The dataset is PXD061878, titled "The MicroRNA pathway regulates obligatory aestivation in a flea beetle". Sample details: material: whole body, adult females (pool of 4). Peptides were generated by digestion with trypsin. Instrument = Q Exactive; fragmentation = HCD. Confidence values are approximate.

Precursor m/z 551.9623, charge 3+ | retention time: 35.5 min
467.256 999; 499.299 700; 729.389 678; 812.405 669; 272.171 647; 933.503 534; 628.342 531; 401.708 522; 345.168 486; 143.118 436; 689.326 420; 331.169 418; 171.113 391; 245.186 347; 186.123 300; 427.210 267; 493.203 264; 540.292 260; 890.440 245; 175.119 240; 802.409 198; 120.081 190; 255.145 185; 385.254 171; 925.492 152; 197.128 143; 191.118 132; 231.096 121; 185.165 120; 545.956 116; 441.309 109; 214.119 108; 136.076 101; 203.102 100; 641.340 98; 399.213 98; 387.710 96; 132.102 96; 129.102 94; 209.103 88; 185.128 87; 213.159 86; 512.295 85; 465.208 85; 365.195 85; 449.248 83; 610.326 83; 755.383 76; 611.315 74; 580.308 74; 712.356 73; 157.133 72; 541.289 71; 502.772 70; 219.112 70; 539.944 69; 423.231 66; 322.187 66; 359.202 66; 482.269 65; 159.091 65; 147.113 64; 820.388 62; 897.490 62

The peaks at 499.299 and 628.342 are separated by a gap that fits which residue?
Subtraction gives 129.043, which matches the residue mass of glutamate (E) (129.043).

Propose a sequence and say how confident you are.
AFAHITGGGLTENIPR, 99%

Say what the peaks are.
* 499.299 = y4
* 729.389 = y6
* 812.405 = b9
* 272.171 = y2
* 628.342 = y5
* 143.118 = internal-GL-CO
* 171.113 = internal-GL
* 427.210 = b4
* 540.292 = b5
* 175.119 = y1
* 120.081 = Imm-F
* 255.145 = y2-NH3
* 385.254 = y3
* 925.492 = b10
* 191.118 = a2
* 231.096 = internal-TE
* 545.956 = p-H2O 3+
* 203.102 = internal-TE-CO
* 641.340 = b6
* 399.213 = a4
* 209.103 = internal-AH
* 512.295 = a5
* 365.195 = y6 2+
* 610.326 = y5-H2O
* 755.383 = b8
* 611.315 = y5-NH3
* 712.356 = y6-NH3
* 219.112 = b2
* 322.187 = internal-AHI
* 482.269 = y4-NH3
* 897.490 = a10

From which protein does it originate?
Trifunctional purine biosynthetic protein adenosine-3 (PSYICH_LOCUS6474, A0A9P0CQ12), residues 679 to 694.